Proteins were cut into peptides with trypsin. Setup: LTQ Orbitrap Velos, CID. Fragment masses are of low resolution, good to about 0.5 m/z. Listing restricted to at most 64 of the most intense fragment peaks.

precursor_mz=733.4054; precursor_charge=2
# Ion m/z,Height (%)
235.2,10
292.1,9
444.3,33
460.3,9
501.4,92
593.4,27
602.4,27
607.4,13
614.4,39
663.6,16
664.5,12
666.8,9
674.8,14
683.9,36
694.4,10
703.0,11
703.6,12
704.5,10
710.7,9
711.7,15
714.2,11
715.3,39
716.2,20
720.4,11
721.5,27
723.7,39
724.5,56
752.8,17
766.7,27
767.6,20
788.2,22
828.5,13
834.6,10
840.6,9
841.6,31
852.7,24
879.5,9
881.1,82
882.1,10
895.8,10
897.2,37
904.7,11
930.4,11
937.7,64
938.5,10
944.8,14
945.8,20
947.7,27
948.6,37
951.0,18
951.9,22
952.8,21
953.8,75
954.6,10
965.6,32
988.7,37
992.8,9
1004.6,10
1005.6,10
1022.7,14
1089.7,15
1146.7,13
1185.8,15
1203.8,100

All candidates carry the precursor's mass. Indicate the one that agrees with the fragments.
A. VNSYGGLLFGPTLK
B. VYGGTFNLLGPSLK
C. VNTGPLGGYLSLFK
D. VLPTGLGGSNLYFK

B, i.e. VYGGTFNLLGPSLK. Number of matched b and y ions: 5 for A, 13 for B, 2 for C and 2 for D.

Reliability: 0.99
Labelled peaks: 235.2 a2, 444.3 y4, 460.3 b5-H2O, 501.4 y5, 602.4 y12^2+, 607.4 b6-H2O, 614.4 y6, 683.9 y13^2+, 721.5 b7-H2O, 724.5 parent-H2O^2+, 834.6 b8-H2O, 841.6 y8, 947.7 b9-H2O, 965.6 b9, 988.7 y9, 1004.6 b10-H2O, 1005.6 b10-NH3, 1022.7 b10, 1089.7 y10, 1146.7 y11, 1203.8 y12